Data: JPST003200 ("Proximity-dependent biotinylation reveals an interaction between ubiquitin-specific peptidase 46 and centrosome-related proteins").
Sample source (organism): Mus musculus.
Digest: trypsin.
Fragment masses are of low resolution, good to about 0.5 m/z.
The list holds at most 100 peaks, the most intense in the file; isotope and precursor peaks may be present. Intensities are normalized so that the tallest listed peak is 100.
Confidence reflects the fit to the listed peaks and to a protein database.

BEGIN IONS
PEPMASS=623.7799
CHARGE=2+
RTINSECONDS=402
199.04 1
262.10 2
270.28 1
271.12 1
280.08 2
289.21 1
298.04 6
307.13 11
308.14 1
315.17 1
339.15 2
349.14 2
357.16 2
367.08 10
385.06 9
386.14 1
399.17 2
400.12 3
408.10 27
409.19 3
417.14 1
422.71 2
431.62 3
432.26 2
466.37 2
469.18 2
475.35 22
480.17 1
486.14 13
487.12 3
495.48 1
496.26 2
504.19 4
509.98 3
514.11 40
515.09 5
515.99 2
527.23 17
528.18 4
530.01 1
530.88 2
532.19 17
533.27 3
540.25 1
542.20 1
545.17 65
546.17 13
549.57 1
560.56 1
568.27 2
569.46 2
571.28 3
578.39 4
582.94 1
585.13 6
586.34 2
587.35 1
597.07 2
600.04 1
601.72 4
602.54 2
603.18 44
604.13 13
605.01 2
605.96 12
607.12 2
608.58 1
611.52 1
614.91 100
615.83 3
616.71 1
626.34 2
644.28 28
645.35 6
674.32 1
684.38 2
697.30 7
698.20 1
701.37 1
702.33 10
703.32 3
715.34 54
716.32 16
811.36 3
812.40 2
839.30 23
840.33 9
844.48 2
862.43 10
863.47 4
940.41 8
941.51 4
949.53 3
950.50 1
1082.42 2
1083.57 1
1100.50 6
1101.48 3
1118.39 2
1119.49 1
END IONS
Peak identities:
307.13 y2
408.10 y3
545.17 y4
644.28 y5
715.34 y6
862.43 y7
949.53 y8
475.35 y8^2
298.04 b3
385.06 b4
532.19 b5
603.18 b6
702.33 b7
839.30 b8
940.41 b9
1100.50 b10
527.23 y4-18
697.30 y6-18
844.48 y7-18
367.08 b4-18
514.11 b5-18
585.13 b6-18
504.19 a5
811.36 a8
614.91 parent-18^2
386.14 b4 M+1
409.19 y3 M+1
533.27 b5 M+1
546.17 y4 M+1
604.13 b6 M+1
645.35 y5 M+1
698.20 y6-18 M+1
703.32 b7 M+1
716.32 y6 M+1
840.33 b8 M+1
863.47 y7 M+1
941.51 b9 M+1
950.50 y8 M+1
1101.48 b10 M+1
Peptide matches:
1) (pyro)-QGESFAVHTC(cam)K, 0.99
Formula: C53H79N15O18S | Precursor error: +0.3 ppm | Backbone bonds with an ion: 8 of 10 | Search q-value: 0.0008 | Taxon: Mus musculus | Observed mass: 1245.545 Da